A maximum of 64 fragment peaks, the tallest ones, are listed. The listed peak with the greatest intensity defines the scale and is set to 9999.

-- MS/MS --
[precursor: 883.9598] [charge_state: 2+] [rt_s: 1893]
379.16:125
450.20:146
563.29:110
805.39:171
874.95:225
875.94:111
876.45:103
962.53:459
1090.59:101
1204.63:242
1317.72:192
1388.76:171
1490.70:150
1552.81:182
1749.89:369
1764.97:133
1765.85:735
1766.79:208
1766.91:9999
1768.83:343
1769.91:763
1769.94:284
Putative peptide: TNYALNQPDKQSFIK - 0.90
Modifications: none; Formula: C79H123N21O25; Calculated mass: 1765.8999 Da; Error: +2.9 ppm; Bonds covered: 5 of 14; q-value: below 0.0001; Precursor neutral mass: 1765.905 Da; Stretches of unproven order: T1-Y3, P8-K15
Fragment ions: 379.16 -> b(3); 450.20 -> b(4); 563.29 -> b(5); 805.39 -> b(7); 874.95 -> p-H2O(2+); 962.53 -> y(8); 1090.59 -> y(9); 1204.63 -> y(10); 1317.72 -> y(11); 1388.76 -> y(12); 1490.70 -> b(13)-NH3; 1766.91 -> p

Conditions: This one is from Chryseobacterium nematophagum. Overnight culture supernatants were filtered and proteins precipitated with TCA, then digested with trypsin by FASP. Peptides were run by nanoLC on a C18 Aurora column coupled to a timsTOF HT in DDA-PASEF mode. The sample: material: culture supernatant (secreted proteins); time: overnight culture; extract: TCA precipitation. Proteolysis: trypsin. The data come from timsTOF HT.